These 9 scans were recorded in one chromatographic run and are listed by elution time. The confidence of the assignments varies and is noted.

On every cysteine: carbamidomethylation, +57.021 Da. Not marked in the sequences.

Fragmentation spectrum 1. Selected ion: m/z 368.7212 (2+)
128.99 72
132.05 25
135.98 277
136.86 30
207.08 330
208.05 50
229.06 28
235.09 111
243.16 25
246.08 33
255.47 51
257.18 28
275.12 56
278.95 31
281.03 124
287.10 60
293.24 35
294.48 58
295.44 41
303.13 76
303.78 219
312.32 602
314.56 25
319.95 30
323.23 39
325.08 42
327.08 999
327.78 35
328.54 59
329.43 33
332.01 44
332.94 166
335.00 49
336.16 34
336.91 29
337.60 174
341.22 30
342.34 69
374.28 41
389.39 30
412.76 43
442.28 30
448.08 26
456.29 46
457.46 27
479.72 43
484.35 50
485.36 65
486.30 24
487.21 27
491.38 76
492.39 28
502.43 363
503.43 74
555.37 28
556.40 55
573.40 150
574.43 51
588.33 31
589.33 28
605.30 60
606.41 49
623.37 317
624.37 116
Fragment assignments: none
First choice: unidentified

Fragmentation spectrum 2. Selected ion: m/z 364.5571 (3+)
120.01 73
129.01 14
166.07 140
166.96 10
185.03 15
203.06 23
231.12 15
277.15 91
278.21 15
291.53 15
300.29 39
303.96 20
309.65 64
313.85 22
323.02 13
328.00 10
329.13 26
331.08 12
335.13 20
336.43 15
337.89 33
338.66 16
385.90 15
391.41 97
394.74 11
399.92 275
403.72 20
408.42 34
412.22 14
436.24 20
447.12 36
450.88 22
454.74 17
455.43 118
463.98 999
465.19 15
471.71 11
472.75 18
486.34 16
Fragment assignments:
ion	m/z
y1 +F	166.07
b8^2	399.92
b9^2 +Q	463.98
y2-NH3	277.15
imm(F)	120.01
First choice: KKTKGAAIQF
Assignment confidence: 90%
Modified residues: none | Chemical formula: C50H86N14O13 | Order not fixed by the main ion series: K1-I8

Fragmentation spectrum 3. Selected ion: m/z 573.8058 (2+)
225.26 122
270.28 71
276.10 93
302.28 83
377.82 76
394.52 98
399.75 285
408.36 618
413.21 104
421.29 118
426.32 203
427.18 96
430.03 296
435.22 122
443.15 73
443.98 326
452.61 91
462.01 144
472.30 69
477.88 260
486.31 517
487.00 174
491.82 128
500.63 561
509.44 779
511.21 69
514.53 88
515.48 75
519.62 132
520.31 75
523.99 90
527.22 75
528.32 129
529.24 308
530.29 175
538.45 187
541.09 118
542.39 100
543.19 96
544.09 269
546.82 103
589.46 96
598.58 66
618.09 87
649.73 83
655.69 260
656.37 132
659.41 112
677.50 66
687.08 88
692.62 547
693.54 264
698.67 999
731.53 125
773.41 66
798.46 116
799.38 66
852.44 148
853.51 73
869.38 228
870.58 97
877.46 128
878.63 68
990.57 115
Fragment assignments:
ion	m/z
y5	589.46
y7 +CQ	877.46
y8 +L	990.57
b2 +RL	270.28
b3 +C	430.03
b5 +QT	659.41
b6^2 +R	408.36
b7^2 +A	443.98
b8^2 +L	500.63
b3-NH3	413.21
b6-NH3	798.46
b7-NH3	869.38
b6-NH3 13C	799.38
b7-NH3 13C	870.58
y7 13C	878.63
First choice: RLCQTRALE
Assignment confidence: 99%
Modified residues: only the fixed ones | Chemical formula: C46H83N17O15S | Order not fixed by the main ion series: none

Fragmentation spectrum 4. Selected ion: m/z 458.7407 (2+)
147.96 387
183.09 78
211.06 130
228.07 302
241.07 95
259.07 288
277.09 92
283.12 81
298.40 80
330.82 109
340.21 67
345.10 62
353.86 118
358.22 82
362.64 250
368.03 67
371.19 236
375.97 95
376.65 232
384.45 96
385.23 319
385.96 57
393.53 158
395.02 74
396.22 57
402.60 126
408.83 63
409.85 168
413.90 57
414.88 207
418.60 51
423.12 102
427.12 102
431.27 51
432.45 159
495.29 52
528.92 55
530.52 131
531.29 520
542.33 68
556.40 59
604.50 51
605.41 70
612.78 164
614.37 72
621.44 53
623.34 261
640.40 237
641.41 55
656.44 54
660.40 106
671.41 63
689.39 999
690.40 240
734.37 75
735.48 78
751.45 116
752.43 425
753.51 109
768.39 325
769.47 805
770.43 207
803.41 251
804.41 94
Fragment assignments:
ion	m/z
y1 +E	147.96
y2 +E	277.09
y6	689.39
y7 +N	803.41
b2 +LN	228.07
b6	640.40
b7 +E	769.47
y2-H2O	259.07
y5-H2O	614.37
y6-H2O	671.41
b2-NH3	211.06
b6-NH3	623.34
b7-H2O	751.45
b7-NH3	752.43
b7^2 or a4	385.23
b6 13C	641.41
y6 13C	690.40
b7-NH3 13C	753.51
b7 13C	770.43
y7 13C	804.41
First choice: LNGKNIEE
Assignment confidence: 80%

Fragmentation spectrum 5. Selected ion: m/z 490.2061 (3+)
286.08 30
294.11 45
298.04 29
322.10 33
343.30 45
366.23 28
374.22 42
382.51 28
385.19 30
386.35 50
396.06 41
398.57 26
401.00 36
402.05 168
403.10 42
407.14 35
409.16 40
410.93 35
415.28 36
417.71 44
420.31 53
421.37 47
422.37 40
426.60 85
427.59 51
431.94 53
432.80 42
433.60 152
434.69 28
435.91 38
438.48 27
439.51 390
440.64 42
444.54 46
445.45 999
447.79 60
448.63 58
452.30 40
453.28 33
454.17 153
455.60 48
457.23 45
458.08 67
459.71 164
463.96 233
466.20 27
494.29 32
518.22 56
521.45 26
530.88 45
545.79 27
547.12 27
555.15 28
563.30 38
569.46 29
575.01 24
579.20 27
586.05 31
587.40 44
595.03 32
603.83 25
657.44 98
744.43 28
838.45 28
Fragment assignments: none
First choice: no peptide assigned

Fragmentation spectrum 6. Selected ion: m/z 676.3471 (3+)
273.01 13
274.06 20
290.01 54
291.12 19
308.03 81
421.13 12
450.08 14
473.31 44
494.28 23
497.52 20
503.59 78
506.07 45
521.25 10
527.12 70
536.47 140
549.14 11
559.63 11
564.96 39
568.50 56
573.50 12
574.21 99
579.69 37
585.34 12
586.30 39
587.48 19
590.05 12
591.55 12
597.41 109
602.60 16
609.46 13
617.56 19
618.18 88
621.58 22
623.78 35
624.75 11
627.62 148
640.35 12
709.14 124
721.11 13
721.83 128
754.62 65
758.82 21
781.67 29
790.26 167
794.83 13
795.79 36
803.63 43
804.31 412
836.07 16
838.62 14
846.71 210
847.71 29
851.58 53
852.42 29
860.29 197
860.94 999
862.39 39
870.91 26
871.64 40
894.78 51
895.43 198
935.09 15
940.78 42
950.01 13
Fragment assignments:
ion	m/z
y2 +CE	308.03
y11^2	721.83
y14^2 +ALD	870.91
b6	586.30
b11^2	618.18
b13^2 +LC	754.62
b14^2 +V	804.31
b14^3	536.47
b15^2 +L	860.94
b15^3	574.21
b16^2 +C	940.78
b16^3	627.62
y2-H2O	290.01
b6 13C	587.48
First choice: ASKALDRRQAHLCVLCE
Assignment confidence: 90%
Modified residues: only the fixed ones | Chemical formula: C83H143N29O26S2 | Order not fixed by the main ion series: A1-K3, A4-D6, R7-H11, L12-C13

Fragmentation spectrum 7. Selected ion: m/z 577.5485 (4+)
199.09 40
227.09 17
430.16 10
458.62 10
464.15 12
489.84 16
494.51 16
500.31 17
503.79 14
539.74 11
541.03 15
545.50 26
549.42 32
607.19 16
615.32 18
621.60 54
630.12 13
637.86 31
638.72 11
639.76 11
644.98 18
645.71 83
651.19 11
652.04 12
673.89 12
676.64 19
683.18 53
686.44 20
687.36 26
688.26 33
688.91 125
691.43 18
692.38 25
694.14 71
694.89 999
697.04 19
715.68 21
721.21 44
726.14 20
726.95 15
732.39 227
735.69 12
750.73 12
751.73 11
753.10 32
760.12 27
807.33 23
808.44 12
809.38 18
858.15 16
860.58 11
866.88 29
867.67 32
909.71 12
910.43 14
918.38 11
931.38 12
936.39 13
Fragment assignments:
ion	m/z
y6	692.38
y7 +D	807.33
y13^2	760.12
y15^2 +TL	866.88
y19^3	732.39
b12^2	686.44
a2	199.09
y7 13C	808.44
First choice: LLGYKTLKPKNDEDDSKVDE
Assignment confidence: 99%
Modified residues: none | Chemical formula: C100H163N25O37 | Order not fixed by the main ion series: L2-K5, T6-L7, K8-D12, D15-E20

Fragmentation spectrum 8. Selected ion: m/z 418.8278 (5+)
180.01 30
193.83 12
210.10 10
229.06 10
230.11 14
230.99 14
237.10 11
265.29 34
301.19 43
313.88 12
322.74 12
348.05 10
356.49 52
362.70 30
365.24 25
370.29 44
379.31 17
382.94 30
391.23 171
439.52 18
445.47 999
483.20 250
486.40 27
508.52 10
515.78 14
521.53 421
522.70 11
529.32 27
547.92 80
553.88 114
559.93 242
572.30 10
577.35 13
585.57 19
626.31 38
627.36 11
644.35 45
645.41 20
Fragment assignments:
ion	m/z
y9^3	391.23
y10^3 +Y	445.47
y11^3 +L	483.20
y12^3 +D	521.53
y13^3 +D	559.93
b3 +KTA	301.19
b5 +LD	529.32
b5^2	265.29
b6 +D	644.35
b6-H2O	626.31
b14-H2O^3	547.92
b14^3 or y13-H2O^3	553.88
b6-H2O 13C	627.36
b6 13C	645.41
First choice: KTALDDLYNQRRALQRE
Assignment confidence: 95%
Modified residues: none | Chemical formula: C88H148N30O29 | Order not fixed by the main ion series: K1-A3, N9-E17

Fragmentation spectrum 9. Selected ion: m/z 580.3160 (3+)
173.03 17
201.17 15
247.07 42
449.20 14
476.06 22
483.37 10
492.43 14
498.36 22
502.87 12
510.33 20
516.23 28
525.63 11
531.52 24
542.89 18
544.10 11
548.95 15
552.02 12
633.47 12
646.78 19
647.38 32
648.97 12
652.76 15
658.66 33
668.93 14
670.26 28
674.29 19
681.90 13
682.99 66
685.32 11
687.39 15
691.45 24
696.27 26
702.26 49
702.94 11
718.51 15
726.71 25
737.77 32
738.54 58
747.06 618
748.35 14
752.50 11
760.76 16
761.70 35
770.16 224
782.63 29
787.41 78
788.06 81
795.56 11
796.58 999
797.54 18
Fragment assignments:
ion	m/z
y2 +VE	247.07
y13^2	726.71
y14^2 +S	770.16
b12^2	647.38
b13^2 +A	682.99
b14^2 +Q	747.06
b15^2 +V	796.58
b15-H2O^2	787.41
First choice: SLSLAKSLLQHDAQVE
Assignment confidence: 98%
Modified residues: none | Chemical formula: C75H127N21O26 | Order not fixed by the main ion series: S1-L2, L4-D12

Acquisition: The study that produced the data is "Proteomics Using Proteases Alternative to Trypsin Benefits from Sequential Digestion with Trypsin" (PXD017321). This one is from Schizosaccharomyces pombe OY26. Conditions of this sample: strain: oy26; material: whole cell lysate; extract: in-gel digest with GluC. The protein sample was treated with Glu-C for digestion. Recorded with CID fragmentation (instrument: LTQ Orbitrap Elite). Fragment masses are of low resolution, good to about 0.5 m/z.